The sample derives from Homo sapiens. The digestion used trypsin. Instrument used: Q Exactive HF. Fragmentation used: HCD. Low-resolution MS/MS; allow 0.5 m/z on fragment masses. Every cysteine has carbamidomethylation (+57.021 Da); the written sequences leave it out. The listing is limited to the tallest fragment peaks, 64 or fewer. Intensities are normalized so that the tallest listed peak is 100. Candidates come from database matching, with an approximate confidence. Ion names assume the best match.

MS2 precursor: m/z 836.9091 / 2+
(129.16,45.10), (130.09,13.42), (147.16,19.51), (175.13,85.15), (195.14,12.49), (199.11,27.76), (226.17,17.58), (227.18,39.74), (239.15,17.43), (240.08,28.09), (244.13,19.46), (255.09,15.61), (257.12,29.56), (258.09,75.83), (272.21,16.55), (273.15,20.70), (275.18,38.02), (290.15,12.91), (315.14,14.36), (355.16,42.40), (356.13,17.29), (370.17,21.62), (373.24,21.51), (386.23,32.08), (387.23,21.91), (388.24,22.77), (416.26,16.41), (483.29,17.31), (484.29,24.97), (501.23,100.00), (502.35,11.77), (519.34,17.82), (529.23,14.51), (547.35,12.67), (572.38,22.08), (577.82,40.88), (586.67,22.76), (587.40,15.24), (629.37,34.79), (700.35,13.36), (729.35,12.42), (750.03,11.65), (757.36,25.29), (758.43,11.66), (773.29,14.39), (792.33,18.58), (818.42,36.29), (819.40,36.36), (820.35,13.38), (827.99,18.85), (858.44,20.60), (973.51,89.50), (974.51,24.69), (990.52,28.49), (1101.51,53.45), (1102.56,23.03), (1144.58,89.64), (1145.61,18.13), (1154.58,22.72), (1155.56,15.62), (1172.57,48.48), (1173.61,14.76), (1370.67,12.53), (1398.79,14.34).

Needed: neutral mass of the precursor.
The m/z less the proton mass (1.00728), all multiplied by 2, is 1671.804 Da.

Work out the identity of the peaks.
y1 = 147.16 | y2 = 275.18 | y4 = 501.23 | y5 = 572.38 | y6 = 700.35 | y10 = 1173.61 | y10++ = 587.40 | b2 = 272.21 | b5 = 629.37 | b6 = 757.36 | b7 = 858.44 | b8 = 973.51 | b9 = 1101.51 | b10 = 1172.57 | b12 = 1398.79 | y1-H2O = 129.16 | y2-H2O = 257.12 | y3-H2O = 386.23 | y4-NH3 = 484.29 | b2-NH3 = 255.09 | b3-NH3 = 370.17 | b10-H2O = 1154.58 | a2 = 244.13 | a6 = 729.35 | a12 = 1370.67 | y4-H2O or b4-NH3 = 483.29 | p-H2O++ = 827.99 | y4 iso1 = 502.35 | b6 iso1 = 758.43 | b8 iso1 = 974.51 | b9 iso1 = 1102.56

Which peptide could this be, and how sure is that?
DRDLEQTDKAPEQK
Estimated probability: 99%

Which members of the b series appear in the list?
b2, b5, b6, b7, b8, b9, b10 and b12.

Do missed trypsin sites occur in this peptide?
2 left uncut: after R2 and K9.